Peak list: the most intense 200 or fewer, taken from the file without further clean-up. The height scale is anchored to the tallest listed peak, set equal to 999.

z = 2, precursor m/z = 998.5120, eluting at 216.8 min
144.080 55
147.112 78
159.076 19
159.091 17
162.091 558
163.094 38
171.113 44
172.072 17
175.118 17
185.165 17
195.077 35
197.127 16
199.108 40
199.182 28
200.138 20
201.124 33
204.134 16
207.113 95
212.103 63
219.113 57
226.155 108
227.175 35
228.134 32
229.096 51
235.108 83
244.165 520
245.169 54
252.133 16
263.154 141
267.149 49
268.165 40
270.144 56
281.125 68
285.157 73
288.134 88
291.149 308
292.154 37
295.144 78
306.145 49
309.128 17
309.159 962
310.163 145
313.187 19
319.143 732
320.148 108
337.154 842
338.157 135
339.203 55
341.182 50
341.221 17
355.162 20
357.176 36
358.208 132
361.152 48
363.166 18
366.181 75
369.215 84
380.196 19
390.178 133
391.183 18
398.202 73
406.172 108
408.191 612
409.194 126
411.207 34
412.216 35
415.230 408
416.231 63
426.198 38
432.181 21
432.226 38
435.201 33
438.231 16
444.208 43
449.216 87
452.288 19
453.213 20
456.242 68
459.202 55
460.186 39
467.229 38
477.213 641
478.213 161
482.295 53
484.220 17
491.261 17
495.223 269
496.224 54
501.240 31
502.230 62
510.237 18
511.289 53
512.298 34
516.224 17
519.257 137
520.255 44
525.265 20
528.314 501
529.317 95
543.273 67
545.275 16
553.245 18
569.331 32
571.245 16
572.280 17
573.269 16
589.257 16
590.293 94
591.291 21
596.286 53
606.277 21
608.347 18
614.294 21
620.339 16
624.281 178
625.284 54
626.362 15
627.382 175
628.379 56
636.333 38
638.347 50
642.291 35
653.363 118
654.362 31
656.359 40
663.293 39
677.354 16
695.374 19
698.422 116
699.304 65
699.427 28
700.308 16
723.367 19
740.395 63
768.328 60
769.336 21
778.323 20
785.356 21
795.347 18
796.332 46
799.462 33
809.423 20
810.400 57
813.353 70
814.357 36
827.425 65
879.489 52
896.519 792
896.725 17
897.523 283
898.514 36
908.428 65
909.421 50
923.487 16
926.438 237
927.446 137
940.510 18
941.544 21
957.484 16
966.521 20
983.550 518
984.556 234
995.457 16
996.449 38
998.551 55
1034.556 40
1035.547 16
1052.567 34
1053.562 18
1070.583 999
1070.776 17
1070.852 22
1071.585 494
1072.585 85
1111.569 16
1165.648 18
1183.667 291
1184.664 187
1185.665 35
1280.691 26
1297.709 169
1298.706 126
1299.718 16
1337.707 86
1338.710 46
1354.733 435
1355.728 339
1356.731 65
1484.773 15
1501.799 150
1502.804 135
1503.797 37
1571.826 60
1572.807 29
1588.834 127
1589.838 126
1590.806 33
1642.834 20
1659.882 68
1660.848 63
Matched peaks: y1 = 147.112; int. AS = 159.076; a1 = 162.091; a1 M+1 = 163.094; int. AV = 171.113; int. GN = 172.072; int. PT = 199.108; int. NL-CO = 200.138; int. LS = 201.124; int. SF-CO = 207.113; int. NP = 212.103; int. FA = 219.113; y2-H2O = 226.155; int. NL = 228.134; int. SF = 235.108; y2 = 244.165; y2 M+1 = 245.169; int. PTA-H2O = 252.133; int. PTA = 270.144; int. GNL = 285.157; int. FAS-H2O = 288.134; int. FAS = 306.145; a2 = 309.159; a2 M+1 = 310.163; b2-H2O = 319.143; b2-H2O M+1 = 320.148; b2 = 337.154; b2 M+1 = 338.157; y3-NH3 = 341.182; int. SPTA = 357.176; y3 = 358.208; int. ASFG = 363.166; int. PTAV = 369.215; a3 = 380.196; b3-H2O = 390.178; b3-H2O M+1 = 391.183; y4-NH3 = 398.202; int. SFGN = 406.172; b3 = 408.191; b3 M+1 = 409.194; y4 = 415.230; y4 M+1 = 416.231; int. FGNL = 432.226; int. FASF = 453.213; a4 = 467.229; b4-H2O = 477.213; b4-H2O M+1 = 478.213; int. PTAVL = 482.295; b4 = 495.223; b4 M+1 = 496.224; y5-NH3 = 511.289; y5 = 528.314; y5 M+1 = 529.317; a5 = 614.294; b5-H2O = 624.281; b5-H2O M+1 = 625.284; y6 = 627.382; b5 = 642.291; y7 = 698.422; y7 M+1 = 699.427; a7 = 785.356; b7-H2O = 795.347; b7-NH3 = 796.332; y8 = 799.462; b7 = 813.353; b7 M+1 = 814.357; y9-NH3 = 879.489; y9 = 896.519; y9 M+1 = 897.523; b8-H2O = 908.428; b8-NH3 = 909.421; b8 = 926.438; b8 M+1 = 927.446; y10-NH3 = 966.521; y10 = 983.550; y10 M+1 = 984.556; b9-H2O = 995.457; b9-NH3 = 996.449; y11-H2O = 1052.567; y11-H2O M+1 = 1053.562; y11 = 1070.583; y11 M+1 = 1071.585; y11 M+2 = 1072.585; y12-H2O = 1165.648; y12 = 1183.667; y12 M+1 = 1184.664; y12 M+2 = 1185.665; y13-NH3 = 1280.691; y13 = 1297.709; y13 M+1 = 1298.706; y13 M+2 = 1299.718; y14-NH3 = 1337.707; y14-NH3 M+1 = 1338.710; y14 = 1354.733; y14 M+1 = 1355.728; y14 M+2 = 1356.731; y15-NH3 = 1484.773; y15 = 1501.799; y15 M+1 = 1502.804; y15 M+2 = 1503.797; y16 = 1588.834; y16 M+1 = 1589.838; y17-NH3 = 1642.834; y17 = 1659.882
First choice: (+42.01)-FFASFGNLSSPTAVLGNPK (weak)
Neutral mass: 1995.009 Da

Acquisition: The sample derives from Taeniopygia guttata. Experimental condition: run type: fraction series; extract: RIPA buffer protein extract, SDS-PAGE in-gel tryptic digest. Protein digestion was performed with trypsin. Tandem mass spectra were obtained on Q Exactive by means of HCD fragmentation.